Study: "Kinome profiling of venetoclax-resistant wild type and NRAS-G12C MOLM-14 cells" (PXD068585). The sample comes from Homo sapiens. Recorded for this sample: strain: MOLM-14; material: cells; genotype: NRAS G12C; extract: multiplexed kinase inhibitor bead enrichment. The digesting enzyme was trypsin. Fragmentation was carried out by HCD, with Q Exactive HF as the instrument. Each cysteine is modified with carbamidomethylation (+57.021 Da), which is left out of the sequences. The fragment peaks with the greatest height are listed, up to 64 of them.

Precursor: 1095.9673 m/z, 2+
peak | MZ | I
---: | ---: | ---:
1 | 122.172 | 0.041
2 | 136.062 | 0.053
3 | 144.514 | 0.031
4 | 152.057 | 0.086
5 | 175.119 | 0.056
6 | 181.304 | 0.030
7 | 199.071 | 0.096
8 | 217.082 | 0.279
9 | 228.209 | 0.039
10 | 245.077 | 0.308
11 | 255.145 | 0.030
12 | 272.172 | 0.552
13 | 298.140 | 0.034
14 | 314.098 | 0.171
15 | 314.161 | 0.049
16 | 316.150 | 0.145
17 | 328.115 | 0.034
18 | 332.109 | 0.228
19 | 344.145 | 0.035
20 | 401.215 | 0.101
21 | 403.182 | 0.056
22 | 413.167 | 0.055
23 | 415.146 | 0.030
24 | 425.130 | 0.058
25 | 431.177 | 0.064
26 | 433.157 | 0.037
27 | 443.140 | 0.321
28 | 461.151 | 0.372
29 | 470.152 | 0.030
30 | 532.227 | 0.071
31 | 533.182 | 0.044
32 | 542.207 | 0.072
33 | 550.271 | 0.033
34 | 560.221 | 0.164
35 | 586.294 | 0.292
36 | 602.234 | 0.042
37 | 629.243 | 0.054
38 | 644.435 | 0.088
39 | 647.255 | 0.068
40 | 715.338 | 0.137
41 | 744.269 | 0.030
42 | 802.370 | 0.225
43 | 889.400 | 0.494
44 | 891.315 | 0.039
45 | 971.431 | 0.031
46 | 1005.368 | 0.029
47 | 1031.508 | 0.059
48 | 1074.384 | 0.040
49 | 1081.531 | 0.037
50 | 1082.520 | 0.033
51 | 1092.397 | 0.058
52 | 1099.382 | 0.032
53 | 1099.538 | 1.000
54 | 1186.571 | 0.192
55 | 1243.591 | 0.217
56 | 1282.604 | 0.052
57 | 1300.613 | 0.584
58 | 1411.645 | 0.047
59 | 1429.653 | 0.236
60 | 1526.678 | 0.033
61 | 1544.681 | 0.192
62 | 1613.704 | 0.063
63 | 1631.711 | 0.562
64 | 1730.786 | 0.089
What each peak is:
175.119 y1
217.082 a2
245.077 b2
255.145 y2-NH3
272.172 y2
298.140 int SEV-H2O
314.098 b3-H2O
316.150 int SEV
332.109 b3
401.215 y3
403.182 int SEVS
431.177 int EVSD
433.157 a4
443.140 b4-H2O
461.151 b4
532.227 a5
542.207 b5-H2O
550.271 y10²⁺
560.221 b5
586.294 y5
629.243 b6-H2O
647.255 b6
715.338 y6
744.269 b7-H2O
802.370 y7
889.400 y8
891.315 b8
1005.368 b10
1074.384 b11-H2O
1081.531 y10-H2O
1082.520 y10-NH3
1092.397 b11
1099.538 y10
1186.571 y11
1243.591 y12
1282.604 y13-H2O
1300.613 y13
1411.645 y14-H2O
1429.653 y14
1526.678 y15-H2O
1544.681 y15
1613.704 y16-H2O
1631.711 y16
1730.786 y17
Putative IDs:
1) DESEVSDEGGSPISSEGQEPR: firm, 99%
PTMs: none | Calculated mass: 2189.9196 Da | Share of listed intensity explained: 89% | Backbone bonds with an ion: 17 of 20 | Stretches of unproven order: D1-E2, P12-I13, G17-Q18